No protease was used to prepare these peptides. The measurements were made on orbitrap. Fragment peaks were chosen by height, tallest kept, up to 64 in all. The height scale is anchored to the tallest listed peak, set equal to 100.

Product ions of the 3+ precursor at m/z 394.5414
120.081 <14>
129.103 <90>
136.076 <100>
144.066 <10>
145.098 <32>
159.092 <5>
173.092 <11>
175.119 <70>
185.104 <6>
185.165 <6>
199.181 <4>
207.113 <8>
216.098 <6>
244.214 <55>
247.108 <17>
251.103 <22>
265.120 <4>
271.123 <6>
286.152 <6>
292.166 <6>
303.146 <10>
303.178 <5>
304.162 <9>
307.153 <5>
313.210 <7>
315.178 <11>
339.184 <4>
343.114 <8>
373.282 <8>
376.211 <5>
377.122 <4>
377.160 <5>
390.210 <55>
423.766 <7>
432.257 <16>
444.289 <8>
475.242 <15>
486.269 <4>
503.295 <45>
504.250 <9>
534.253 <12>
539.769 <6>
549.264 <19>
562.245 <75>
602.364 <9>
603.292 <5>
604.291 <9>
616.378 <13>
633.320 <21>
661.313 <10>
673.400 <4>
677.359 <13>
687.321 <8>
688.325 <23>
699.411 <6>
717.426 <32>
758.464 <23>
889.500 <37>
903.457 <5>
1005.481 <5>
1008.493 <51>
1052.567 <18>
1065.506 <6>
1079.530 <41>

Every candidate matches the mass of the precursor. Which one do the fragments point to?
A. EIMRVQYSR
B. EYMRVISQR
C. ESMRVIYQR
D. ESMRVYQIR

Answer: B

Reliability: 0.99
Assigned peaks:
136.076,imm(Y)
175.119,y1
216.098,int SQ
265.120,a2
286.152,y2-NH3
303.178,y2
390.210,y3
486.269,y4-NH3
503.295,y4
504.250,b8²⁺
562.245,b4-H2O
602.364,y5
661.313,b5-H2O
758.464,y6
889.500,y7
1052.567,y8